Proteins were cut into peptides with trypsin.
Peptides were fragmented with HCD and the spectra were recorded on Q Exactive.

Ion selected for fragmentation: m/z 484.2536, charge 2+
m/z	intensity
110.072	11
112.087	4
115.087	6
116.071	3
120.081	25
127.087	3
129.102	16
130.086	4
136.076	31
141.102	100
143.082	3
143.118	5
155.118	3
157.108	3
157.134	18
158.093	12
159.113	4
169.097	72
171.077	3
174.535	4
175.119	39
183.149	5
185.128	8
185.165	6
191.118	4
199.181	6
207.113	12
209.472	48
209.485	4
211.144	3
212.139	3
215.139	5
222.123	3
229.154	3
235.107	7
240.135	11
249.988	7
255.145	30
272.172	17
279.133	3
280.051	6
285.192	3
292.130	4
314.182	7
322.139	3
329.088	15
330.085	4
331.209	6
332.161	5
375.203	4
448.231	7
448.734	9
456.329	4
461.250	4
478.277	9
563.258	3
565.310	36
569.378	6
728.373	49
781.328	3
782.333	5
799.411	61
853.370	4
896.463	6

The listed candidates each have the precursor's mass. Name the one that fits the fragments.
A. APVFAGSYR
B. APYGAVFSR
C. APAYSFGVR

The answer is C. Ion matches (b and y): 5 for A, 6 for B and 10 for C.

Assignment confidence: secure
Fragment assignments: imm(R-NH3) = 112.087, imm(F) = 120.081, imm(Y) = 136.076, a2 = 141.102, y1-H2O = 157.108, y1-NH3 = 158.093, b2 = 169.097, y1 = 175.119, internal-AY-CO = 207.113, a3 = 212.139, b3-H2O = 222.123, internal-AY = 235.107, b3 = 240.135, internal-SFG = 292.130, y3-NH3 = 314.182, internal-AYS = 322.139, y3 = 331.209, internal-PAY = 332.161, y8++ = 448.734, y4-NH3 = 461.250, y4 = 478.277, y5 = 565.310, y6 = 728.373, y7 = 799.411, y8 = 896.463